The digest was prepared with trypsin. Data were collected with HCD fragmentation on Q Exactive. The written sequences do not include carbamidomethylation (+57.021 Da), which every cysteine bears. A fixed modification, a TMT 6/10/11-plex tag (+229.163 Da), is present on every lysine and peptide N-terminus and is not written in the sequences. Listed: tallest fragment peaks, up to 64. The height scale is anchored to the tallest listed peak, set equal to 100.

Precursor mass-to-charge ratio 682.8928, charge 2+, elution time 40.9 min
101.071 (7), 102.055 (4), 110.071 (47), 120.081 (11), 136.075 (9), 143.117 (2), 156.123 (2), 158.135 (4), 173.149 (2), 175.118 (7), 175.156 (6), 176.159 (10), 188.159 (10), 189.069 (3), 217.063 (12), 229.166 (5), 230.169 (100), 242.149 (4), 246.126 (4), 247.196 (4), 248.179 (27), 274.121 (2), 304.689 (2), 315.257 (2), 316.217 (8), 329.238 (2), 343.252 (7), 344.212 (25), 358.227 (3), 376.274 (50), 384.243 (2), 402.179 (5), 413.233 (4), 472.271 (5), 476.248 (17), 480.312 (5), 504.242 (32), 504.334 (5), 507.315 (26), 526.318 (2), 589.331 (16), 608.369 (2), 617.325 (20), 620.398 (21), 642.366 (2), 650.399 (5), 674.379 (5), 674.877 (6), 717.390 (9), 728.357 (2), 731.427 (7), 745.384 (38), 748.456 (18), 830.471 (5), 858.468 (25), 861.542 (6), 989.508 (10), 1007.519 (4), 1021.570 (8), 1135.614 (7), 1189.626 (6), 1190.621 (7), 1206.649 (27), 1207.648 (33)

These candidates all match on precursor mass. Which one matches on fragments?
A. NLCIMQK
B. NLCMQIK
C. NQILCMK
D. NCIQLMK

Candidate D, NCIQLMK. In terms of matched b and y ions, the counts are 7 for A, 6 for B, 7 for C and 12 for D.

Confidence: 99%
Peaks accounted for: 101.071 = imm. Q; 230.169 = intact tag; 242.149 = internal IQ; 246.126 = internal CI-CO; 274.121 = internal CI; 316.217 = a1; 344.212 = b1; 376.274 = y1; 402.179 = internal CIQ; 476.248 = a2; 504.242 = b2; 507.315 = y2; 589.331 = a3; 617.325 = b3; 620.398 = y3; 674.379 = precursor-NH3++; 674.877 = precursor-NH3++ isotope; 717.390 = a4; 728.357 = b4-NH3; 731.427 = y4-NH3; 745.384 = b4; 748.456 = y4; 830.471 = a5; 858.468 = b5; 861.542 = y5; 989.508 = b6; 1021.570 = y6